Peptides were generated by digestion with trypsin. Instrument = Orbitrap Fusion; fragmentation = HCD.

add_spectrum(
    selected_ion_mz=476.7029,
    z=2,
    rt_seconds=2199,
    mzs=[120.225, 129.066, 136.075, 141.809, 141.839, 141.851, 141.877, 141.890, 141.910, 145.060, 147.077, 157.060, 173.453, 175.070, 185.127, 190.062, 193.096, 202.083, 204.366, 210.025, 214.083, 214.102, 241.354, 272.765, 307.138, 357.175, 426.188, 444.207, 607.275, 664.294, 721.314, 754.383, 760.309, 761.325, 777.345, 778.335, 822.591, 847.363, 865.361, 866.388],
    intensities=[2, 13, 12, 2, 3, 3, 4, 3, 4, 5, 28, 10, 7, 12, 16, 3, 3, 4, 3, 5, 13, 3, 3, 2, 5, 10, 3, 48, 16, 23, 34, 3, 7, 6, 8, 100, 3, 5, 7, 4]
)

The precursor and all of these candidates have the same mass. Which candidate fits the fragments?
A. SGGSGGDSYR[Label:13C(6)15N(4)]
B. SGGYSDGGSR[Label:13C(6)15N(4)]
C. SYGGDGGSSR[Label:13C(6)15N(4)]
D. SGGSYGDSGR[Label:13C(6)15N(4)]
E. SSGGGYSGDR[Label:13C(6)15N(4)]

E, which is SSGGGYSGDR[Label:13C(6)15N(4)]. Matched b and y fragment ions: 6 for A, 4 for B, 2 for C, 6 for D and 9 for E.

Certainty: near certain
Labelled peaks: 778.335 y8, 444.207 y4, 721.314 y7, 147.077 a2, 664.294 y6, 607.275 y5, 185.127 y1, 214.083 b3-H2O, 175.070 b2, 136.075 imm(Y), 157.060 b2-H2O, 357.175 y3, 865.361 y9, 145.060 int. SG, 847.363 y9-H2O, 202.083 int. SGG